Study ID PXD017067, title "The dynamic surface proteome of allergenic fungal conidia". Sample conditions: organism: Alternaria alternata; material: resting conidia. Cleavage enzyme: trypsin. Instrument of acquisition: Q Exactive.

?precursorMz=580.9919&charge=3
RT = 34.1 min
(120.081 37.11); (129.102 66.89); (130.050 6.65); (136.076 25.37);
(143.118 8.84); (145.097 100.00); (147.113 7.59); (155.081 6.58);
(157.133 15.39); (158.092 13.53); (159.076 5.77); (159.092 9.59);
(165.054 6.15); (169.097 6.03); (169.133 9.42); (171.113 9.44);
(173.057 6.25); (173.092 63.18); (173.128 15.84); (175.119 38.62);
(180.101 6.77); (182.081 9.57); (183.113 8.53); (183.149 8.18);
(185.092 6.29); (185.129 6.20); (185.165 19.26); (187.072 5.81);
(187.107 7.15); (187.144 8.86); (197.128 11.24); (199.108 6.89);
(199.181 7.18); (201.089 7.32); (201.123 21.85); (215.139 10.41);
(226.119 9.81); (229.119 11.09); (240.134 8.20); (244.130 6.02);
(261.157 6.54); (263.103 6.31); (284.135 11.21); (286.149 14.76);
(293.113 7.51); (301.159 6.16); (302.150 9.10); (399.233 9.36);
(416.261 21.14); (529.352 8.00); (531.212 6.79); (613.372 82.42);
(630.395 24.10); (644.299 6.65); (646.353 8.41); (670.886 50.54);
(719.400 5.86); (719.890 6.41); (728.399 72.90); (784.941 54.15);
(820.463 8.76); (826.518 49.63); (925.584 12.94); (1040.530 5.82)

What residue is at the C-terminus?
R, that is, arginine.

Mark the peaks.
int IG-CO (143.118), a2+ (145.097), b2-H2O+ (155.081), int AI-CO (157.133), y1-NH3+ (158.092), int VP-CO (169.133), int IG (171.113), b2+ (173.092), int VT-CO (173.128), y1+ (175.119), int VT-H2O (183.113), int AI (185.129), int TI-CO (187.144), int VP (197.128), int VT (201.123), int TI (215.139), int ID (229.119), y3-NH3+ (286.149), int SGR (301.159), y4-NH3+ (399.233), y4+ (416.261), y5+ (529.352), y12++ (613.372), y6+ (630.395), y13++ (670.886), y14-H2O++ (719.400), y14++ (728.399), y15++ (784.941), y16++ (820.463), y8+ (826.518), y9+ (925.584)

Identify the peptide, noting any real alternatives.
  TAIDDSGRVPVTIIGAR: 99%

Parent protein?
glutamate--tRNA ligase (AA0117_g2726, A0A177DS52, Alternaria alternata), residues 442 to 458.